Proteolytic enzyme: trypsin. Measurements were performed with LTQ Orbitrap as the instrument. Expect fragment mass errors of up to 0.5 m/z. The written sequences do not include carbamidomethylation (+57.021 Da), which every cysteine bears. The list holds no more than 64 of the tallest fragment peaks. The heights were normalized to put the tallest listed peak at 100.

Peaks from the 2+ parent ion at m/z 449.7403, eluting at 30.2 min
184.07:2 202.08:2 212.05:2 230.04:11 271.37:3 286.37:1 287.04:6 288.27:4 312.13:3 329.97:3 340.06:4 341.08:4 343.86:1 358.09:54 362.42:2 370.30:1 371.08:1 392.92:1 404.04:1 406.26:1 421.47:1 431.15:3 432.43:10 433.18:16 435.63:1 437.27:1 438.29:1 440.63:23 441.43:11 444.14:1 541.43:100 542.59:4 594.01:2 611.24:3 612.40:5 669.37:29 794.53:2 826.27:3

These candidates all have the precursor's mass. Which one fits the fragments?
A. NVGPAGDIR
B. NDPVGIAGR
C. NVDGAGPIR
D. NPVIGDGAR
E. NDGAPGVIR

Candidate E. Count of matched b and y ions: 4 for A, 4 for B, 3 for C, 3 for D and 11 for E.

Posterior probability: 0.99
Annotated peaks: 212.05 (b2-H2O) | 230.04 (b2) | 271.37 (y5++) | 287.04 (b3) | 340.06 (b4-H2O) | 358.09 (b4) | 440.63 (parent-H2O++) | 541.43 (y5) | 542.59 (y5 isotope) | 611.24 (b7) | 612.40 (y6) | 669.37 (y7)